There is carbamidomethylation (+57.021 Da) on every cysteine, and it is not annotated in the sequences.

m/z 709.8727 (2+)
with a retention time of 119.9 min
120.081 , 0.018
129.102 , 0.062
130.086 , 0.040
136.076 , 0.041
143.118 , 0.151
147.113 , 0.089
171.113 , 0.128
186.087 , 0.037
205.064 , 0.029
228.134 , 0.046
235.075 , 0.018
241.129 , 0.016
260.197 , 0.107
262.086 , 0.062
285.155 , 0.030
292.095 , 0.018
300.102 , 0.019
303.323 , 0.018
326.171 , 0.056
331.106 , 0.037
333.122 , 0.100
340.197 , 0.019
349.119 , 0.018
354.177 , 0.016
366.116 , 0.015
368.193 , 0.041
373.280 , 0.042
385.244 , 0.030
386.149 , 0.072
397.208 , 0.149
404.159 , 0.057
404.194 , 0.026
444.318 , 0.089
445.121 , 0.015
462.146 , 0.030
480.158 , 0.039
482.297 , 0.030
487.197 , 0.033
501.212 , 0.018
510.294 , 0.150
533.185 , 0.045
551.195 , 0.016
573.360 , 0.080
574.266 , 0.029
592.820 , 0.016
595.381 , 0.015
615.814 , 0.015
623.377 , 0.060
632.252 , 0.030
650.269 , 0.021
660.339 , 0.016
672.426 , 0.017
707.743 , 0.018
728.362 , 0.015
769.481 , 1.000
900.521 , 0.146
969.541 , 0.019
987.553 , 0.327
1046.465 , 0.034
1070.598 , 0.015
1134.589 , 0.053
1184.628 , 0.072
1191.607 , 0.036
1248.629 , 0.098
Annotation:
147.11 y1 +K
260.20 y2 +L
373.28 y3 +I
444.32 y4 +A
573.36 y5 +E
672.43 y6 +V
769.48 y7 +P
385.24 y7^2+
900.52 y8 +M
987.55 y9 +S
1134.59 y10 +M(ox)
1191.61 y11 +G
1248.63 y12 +G
660.34 y13^2+ +A
171.11 b2 +VA
228.13 b3 +G
285.16 b4 +G
650.27 b7 +M(ox)SM
1046.47 b11
129.10 y1-H2O
130.09 y1-NH3
969.54 y9-H2O
1070.60 y10-CH4SO
1184.63 y12-CH4SO
615.81 y12-H2O^2+
368.19 b5-CH4SO
501.21 b6-H2O
632.25 b7-H2O
143.12 a2
186.09 internal AGG
205.06 internal GM(ox)
235.08 internal M(ox)S
262.09 internal GGM(ox)
292.10 internal GM(ox)S
326.17 internal PVE
333.12 internal AGGM(ox)
349.12 internal GGM(ox)S
366.12 internal M(ox)SM
397.21 internal PVEA
510.29 internal PVEAI
623.38 internal PVEAIL
Top candidate: VAGGM(ox)SMPVEAILK
Confidence: firm
Chemical formula: C61H107N15O19S2; Monoisotopic mass: 1417.7309 Da; Precursor error: -0.0 ppm; Cleavages seen: 13 of 13; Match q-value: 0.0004; Order taken from the database: none

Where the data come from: Conditions of this sample: organism: microbial mat metagenome (Epsilon- and Gammaproteobacteria); material: filamentous microbial biofilm; setting: shallow-water marine gas vent, about 3 m depth; extract: total protein, Laemmli buffer and urea, in-gel trypsin digest; method: label-free nanoLC-MS/MS, C18, Q Exactive HF, data-dependent acquisition. Enzyme used for proteolysis: trypsin.